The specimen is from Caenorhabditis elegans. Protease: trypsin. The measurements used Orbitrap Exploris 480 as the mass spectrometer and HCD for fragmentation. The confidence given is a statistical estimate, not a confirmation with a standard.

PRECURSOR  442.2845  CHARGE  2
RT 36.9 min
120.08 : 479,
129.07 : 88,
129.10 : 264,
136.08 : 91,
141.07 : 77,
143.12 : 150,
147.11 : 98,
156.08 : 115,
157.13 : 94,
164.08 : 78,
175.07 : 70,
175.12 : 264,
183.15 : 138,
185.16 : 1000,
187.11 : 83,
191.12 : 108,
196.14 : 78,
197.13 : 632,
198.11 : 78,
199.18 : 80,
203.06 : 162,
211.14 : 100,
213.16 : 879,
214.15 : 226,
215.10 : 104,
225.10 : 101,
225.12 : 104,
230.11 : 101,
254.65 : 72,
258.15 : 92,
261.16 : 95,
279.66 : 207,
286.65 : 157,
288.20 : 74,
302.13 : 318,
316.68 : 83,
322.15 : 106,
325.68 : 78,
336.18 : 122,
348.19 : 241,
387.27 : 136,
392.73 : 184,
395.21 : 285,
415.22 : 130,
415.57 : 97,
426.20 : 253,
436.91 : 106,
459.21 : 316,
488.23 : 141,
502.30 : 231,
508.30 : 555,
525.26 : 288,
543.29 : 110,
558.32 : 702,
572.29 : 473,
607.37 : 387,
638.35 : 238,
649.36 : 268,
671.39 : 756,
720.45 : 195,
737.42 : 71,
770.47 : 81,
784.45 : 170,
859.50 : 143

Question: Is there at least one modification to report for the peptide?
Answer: Nope.

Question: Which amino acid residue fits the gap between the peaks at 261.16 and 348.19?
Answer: Difference 87.03, in line with serine (S) (residue mass 87.03).

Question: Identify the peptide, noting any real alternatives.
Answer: LVLPISNK
Est. probability: 0.99

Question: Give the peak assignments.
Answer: 129.10 y1-H2O, 147.11 y1, 185.16 a2, 213.16 b2, 261.16 y2, 279.66 y5^2+, 348.19 y3, 558.32 y5, 770.47 y7

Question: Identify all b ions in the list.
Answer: b2.